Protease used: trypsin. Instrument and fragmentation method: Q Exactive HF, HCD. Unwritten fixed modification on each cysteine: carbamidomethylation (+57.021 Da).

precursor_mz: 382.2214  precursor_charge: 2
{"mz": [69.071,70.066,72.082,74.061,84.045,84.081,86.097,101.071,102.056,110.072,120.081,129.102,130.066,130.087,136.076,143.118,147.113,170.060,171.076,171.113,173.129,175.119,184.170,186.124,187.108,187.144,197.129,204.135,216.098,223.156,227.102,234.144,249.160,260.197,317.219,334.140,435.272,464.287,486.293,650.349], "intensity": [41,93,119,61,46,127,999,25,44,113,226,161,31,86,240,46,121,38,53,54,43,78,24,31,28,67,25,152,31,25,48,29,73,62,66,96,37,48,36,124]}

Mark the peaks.
147.113 = y1 +K; 204.135 = y2 +G; 317.219 = y3 +L; 464.287 = y4 +F; 650.349 = y6 +GE; 171.113 = b2 +IG; 129.102 = y1-H2O; 130.087 = y1-NH3; 186.124 = y2-H2O; 187.108 = y2-NH3; 143.118 = a2; 334.140 = int GEF; 84.045 = immonium E-H2O; 84.081 = immonium K-NH3; 86.097 = immonium L/I; 102.056 = immonium E; 120.081 = immonium F

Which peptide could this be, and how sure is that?
  IGEFLGK | probable

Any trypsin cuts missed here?
No, none.

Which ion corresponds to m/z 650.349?
m/z 650.349 is assigned as y6, that is, the last 6 residues (GEFLGK), charge 1+.

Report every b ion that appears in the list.
b2.

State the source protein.
Protein HTATIP2 (C33F10.14, Q5DX36, Caenorhabditis elegans), residues 160 to 166 (not unique: other genes encoding it, 1).